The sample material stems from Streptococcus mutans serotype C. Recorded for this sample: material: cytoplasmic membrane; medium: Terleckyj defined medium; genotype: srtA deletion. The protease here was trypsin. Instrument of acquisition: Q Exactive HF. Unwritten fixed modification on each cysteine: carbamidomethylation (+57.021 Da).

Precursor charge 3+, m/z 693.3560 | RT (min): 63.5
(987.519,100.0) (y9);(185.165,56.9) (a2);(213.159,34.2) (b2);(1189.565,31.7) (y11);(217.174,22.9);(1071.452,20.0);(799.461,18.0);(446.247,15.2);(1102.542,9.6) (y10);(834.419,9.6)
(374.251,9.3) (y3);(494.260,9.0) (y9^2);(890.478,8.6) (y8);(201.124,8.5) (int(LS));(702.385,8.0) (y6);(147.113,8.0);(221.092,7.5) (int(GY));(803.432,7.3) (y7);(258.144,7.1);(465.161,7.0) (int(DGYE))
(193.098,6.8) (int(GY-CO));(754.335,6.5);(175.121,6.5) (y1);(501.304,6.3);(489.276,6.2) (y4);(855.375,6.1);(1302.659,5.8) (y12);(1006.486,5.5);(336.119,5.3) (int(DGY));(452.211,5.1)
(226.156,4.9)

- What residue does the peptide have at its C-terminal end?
  That is arginine (R).

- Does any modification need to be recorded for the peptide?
  No modifications to list.

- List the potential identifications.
  VIVDGYELSDPSTNVDKAR
Confidence: 90%

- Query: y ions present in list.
  y1, y3, y4, y6, y7, y8, y9, y10, y11 and y12.

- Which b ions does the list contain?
  b2.